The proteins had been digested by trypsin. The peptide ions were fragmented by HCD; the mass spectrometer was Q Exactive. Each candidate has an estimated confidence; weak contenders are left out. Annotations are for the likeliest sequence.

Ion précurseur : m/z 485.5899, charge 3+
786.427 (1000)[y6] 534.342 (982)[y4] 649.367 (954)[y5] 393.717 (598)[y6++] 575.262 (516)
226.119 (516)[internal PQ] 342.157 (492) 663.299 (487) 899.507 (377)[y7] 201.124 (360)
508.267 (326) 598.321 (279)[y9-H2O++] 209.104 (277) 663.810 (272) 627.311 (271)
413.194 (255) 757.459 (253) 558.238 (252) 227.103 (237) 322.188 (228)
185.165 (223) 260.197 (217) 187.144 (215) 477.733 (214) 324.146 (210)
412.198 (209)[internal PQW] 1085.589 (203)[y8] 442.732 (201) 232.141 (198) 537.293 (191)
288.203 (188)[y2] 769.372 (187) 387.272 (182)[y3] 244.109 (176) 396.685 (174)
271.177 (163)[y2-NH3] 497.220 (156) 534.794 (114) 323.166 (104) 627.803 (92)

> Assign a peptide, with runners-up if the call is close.
SGPQWLHDFVLR, 0.99

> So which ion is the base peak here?
The signal at m/z 786.427 is annotated y6: the last 6 residues (HDFVLR), charge 1+.

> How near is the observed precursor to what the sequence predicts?
Error +0.8 ppm vs. calculated m/z 485.5895.